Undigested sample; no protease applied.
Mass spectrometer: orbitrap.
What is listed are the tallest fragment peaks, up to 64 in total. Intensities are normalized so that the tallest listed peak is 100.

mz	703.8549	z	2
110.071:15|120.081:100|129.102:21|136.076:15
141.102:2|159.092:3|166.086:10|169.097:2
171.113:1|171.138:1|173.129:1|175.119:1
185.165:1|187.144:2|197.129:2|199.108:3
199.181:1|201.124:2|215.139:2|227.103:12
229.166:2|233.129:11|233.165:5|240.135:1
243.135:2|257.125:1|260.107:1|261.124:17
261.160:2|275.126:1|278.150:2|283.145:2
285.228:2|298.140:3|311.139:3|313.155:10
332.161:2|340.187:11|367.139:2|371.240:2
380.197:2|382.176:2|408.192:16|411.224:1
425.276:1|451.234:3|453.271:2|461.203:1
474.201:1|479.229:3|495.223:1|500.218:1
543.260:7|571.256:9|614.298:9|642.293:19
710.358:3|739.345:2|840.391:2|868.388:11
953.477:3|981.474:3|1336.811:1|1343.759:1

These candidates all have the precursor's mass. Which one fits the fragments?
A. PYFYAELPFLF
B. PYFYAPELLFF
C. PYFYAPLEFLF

Candidate B. Tally of matched b and y ions: 6 for A, 9 for B and 7 for C.

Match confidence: firm, 99%
Ions assigned:
120.081 → imm. F
136.076 → imm. Y
141.102 → int AP-CO
166.086 → y1
169.097 → int AP
199.108 → int PE-CO
215.139 → int EL-CO
227.103 → int PE
233.129 → a2
233.165 → int LF-CO
243.135 → int EL
261.124 → b2
261.160 → int LF
283.145 → int YF-CO
298.140 → int APE
311.139 → int YF
313.155 → y2
332.161 → int YAP
340.187 → int PEL
380.197 → a3
382.176 → int FYA
408.192 → b3
411.224 → int APEL
453.271 → int PELL
461.203 → int YAPE
474.201 → int YFY
479.229 → int FYAP
543.260 → a4
571.256 → b4
614.298 → a5
642.293 → b5
739.345 → b6
840.391 → a7
868.388 → b7
953.477 → a8
981.474 → b8